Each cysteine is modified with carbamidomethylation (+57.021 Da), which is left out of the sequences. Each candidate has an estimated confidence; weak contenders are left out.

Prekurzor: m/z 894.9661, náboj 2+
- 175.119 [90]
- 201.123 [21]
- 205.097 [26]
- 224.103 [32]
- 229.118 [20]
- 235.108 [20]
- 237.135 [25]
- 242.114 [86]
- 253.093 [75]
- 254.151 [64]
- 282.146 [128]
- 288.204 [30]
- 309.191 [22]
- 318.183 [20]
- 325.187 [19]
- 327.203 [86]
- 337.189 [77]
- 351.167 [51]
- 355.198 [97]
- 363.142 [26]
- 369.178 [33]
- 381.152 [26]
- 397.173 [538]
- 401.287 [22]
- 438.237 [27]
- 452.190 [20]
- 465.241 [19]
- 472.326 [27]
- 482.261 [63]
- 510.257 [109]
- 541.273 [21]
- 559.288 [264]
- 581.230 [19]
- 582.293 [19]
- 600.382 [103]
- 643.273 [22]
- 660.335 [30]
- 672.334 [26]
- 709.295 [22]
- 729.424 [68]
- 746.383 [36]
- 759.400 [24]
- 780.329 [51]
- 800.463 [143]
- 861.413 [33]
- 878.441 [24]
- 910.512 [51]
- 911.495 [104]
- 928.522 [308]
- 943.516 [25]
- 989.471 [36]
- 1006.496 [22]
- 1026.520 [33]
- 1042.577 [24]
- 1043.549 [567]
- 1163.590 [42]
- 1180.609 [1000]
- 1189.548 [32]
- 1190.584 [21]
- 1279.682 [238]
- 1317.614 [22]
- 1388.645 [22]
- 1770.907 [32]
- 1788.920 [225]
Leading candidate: [-17.0265]-QGIDLVHDQAEQAILR (high)
Modified residues: cyclisation to pyroglutamate on the N-terminus; Formula: C77H125N23O26; Matched intensity: 78%; Residues whose order the peaks leave open: Q1-I3
Peak identities:
175.12	y1
201.12	ID-CO internal
229.12	ID internal
237.14	VH internal
253.09	HD internal
254.15	a3
282.15	b3
288.20	y2
369.18	a4
381.15	HDQ internal
397.17	b4
401.29	y3
452.19	HDQA internal
472.33	y4
482.26	a5
510.26	b5
582.29	y10-NH3²⁺
600.38	y5
729.42	y6
746.38	b7
800.46	y7
861.41	b8
910.51	y8-H2O
911.50	y8-NH3
928.52	y8
989.47	b9
1026.52	y9-NH3
1043.55	y9
1163.59	y10-NH3
1180.61	y10
1189.55	b11
1279.68	y11
1317.61	b12
1388.65	b13
1788.92	parent

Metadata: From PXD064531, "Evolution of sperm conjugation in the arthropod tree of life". Enzyme: trypsin. Acquisition instrument: Orbitrap Fusion Lumos.